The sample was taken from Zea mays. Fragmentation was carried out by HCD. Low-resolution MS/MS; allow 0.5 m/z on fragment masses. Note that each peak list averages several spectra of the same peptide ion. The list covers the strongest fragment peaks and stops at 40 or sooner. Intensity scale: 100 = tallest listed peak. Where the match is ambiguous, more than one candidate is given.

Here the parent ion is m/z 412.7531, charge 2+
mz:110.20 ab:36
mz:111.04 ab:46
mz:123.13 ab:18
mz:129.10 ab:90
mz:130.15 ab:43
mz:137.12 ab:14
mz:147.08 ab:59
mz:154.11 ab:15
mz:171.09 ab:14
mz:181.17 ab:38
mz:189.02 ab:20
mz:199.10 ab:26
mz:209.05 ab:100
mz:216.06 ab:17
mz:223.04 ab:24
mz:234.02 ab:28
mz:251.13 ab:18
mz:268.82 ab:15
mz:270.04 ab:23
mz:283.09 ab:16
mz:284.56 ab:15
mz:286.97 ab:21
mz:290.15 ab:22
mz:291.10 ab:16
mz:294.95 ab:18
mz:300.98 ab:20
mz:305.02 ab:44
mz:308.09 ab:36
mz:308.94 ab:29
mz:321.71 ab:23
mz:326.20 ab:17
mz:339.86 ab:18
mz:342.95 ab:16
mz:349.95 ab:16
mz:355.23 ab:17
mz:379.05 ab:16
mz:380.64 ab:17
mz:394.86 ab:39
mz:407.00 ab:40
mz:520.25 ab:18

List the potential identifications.
1) HAVVIASK [firm, 99%]

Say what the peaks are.
129.10: y1-H2O+ | 147.08: y1+ | 181.17: a2+ | 209.05: b2+ | 216.06: y2-H2O+ | 234.02: y2+ | 290.15: b3-H2O+ | 305.02: y3+ | 308.09: b3+ | 520.25: b5+